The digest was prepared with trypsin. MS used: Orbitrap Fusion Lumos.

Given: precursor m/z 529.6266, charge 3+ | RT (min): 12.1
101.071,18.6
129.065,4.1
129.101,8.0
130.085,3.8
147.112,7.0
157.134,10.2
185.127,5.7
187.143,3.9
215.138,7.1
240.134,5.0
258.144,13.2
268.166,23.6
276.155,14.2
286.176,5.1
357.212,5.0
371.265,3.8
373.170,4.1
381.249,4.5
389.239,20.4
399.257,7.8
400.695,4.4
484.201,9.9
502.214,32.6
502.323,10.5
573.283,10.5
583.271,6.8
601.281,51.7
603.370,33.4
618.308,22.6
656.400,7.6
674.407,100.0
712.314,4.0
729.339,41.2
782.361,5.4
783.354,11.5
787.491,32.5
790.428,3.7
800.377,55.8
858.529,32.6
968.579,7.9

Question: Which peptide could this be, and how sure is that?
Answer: KEDEVQAIATLIEK
How sure: 99%
Other candidates: none in contention

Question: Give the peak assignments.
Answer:
ion	m/z
y6	674.407
b7	800.377
b5	601.281
b6	729.339
y5	603.370
b4	502.214
y8	858.529
y7	787.491
internal-IAT-H2O	268.166
y3	389.239
Q immonium	101.071
y2	276.155
b2	258.144
b7-NH3	783.354
a5	573.283
y4	502.323
internal-AI-CO	157.134
b4-H2O	484.201
y1-H2O	129.101
y9-H2O	968.579
internal-IATL	399.257
y6-H2O	656.400
internal-TL	215.138
y1	147.112
b5-H2O	583.271
internal-AI	185.127
b7-H2O	782.361
internal-IAT	286.176
b2-H2O	240.134
internal-AIAT	357.212
b7 2+	400.695
b3	373.170
b6-NH3	712.314
internal-TL-CO	187.143
y1-NH3	130.085

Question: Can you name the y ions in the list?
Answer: y1, y2, y3, y4, y5, y6, y7 and y8.

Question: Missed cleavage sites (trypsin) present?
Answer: Yes, 1: after K1.

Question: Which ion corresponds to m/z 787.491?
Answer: At m/z 787.491 the ion is y7, which denotes the last 7 residues (IATLIEK), charge 1+.